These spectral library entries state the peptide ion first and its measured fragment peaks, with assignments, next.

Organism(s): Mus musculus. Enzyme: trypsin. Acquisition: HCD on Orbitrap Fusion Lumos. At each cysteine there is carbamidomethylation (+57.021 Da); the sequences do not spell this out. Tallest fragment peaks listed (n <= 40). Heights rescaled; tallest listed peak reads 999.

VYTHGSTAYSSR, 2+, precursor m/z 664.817
129.10 37
136.07 115 immonium Y
136.08 21
147.09 511
175.12 56 y1
195.09 80 int. HG
211.12 66 int. TH-CO
235.14 251 a2
239.11 166 int. TH
263.14 180 b2
349.18 45 y3
359.10 440
456.72 76
473.25 41 a4
474.22 35 y9-H2O²⁺
483.23 628 y9²⁺
501.24 48 b4
503.22 37
507.22 71
512.24 60 y4
533.75 381 y10²⁺
534.19 26
583.28 63 y5
606.27 54 y11-H2O²⁺
615.28 197 y11²⁺
623.98 43
635.77 48
655.81 122 parent-H2O²⁺
684.33 100 y6
771.37 202 y7
810.38 58
828.38 999 y8
829.52 27
912.44 677
965.44 331 y9
1066.49 267 y10
1068.50 73
1124.45 133
1125.45 168
Confidence: very strong